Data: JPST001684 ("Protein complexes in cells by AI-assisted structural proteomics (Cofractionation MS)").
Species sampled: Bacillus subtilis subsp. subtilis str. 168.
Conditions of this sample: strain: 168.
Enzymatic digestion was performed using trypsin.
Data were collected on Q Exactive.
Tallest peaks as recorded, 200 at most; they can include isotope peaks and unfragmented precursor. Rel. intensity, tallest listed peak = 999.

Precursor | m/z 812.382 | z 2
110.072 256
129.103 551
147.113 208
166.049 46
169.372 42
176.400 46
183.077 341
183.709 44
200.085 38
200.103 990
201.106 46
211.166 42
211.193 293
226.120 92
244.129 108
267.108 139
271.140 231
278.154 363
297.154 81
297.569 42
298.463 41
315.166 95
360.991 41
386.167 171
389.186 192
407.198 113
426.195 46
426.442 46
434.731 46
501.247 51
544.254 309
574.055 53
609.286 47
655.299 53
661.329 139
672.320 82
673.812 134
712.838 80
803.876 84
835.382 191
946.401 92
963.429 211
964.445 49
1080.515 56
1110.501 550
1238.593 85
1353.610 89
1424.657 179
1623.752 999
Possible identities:
* AQADKFQYQHEMK (prob. 99%)
PTMs: none
Explained intensity: 86%
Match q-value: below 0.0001
Protein's organism: Bacillus subtilis
Neutral mass: 1622.749 Da
Residues the ladder does not order: A1-Q2
Ions assigned:
mz,ion
1623.752,precursor
200.103,b2
129.103,y1-18
1110.501,y8
278.154,y2
183.077,b2-17
544.254,y4
110.072,imm(H)
271.140,b3
963.429,y7
147.113,y1
389.186,y3-18
835.382,y6
1424.657,y11
386.167,b4
267.108,HE internal
661.329,b6
673.812,b11(2+)
407.198,y3
244.129,DK internal
315.166,ADK internal
946.401,y7-17
1353.610,y10
1238.593,y9
803.876,precursor-17(2+)
672.320,y5
712.838,y11(2+)
1080.515,b9
655.299,y5-17
609.286,b10(2+)
201.106,b2+i